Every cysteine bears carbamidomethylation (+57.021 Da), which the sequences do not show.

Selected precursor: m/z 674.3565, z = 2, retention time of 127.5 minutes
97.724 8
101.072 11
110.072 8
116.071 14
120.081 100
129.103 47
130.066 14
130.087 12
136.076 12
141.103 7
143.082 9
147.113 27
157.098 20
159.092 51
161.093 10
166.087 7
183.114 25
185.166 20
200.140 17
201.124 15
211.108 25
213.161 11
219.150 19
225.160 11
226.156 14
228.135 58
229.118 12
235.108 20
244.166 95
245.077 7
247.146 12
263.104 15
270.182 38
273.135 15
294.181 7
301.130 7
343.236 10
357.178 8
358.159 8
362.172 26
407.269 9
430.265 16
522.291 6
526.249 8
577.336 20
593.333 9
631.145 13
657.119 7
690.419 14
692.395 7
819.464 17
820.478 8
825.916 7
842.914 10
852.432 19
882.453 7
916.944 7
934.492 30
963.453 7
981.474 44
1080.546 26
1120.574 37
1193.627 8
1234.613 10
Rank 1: INWDELFSVPK
Confidence: almost certain, 99%
Mods: none; Chemical formula: C64H94N14O18; Theoretical neutral mass: 1346.6871 Da; Bond coverage: 10 of 10; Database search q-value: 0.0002; Species: Nematostella vectensis; Neutral mass: 1346.698 Da
Peak labels:
120.081,imm. F
129.103,y1-H2O
130.087,y1-NH3
147.113,y1
159.092,imm. W
200.140,a2
211.108,b2-NH3
226.156,y2-H2O
228.135,b2
235.108,internal FS
244.166,y2
245.077,internal DE
273.135,internal NW-CO
301.130,internal NW
343.236,y3
430.265,y4
577.336,y5
690.419,y6
819.464,y7
934.492,y8
1120.574,y9
1234.613,y10

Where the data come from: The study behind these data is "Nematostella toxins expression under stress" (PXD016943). Taxonomy: Nematostella vectensis. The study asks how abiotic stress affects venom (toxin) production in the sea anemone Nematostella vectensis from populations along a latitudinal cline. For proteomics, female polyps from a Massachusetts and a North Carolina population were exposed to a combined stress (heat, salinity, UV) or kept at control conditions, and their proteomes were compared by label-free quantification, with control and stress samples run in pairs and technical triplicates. Sample details: material: whole polyps (3 females pooled); strain: North Carolina population; treatment: control (20 °C, normal conditions). Enzymatic digestion was performed using trypsin. Instrument: Q Exactive (fragmentation by HCD).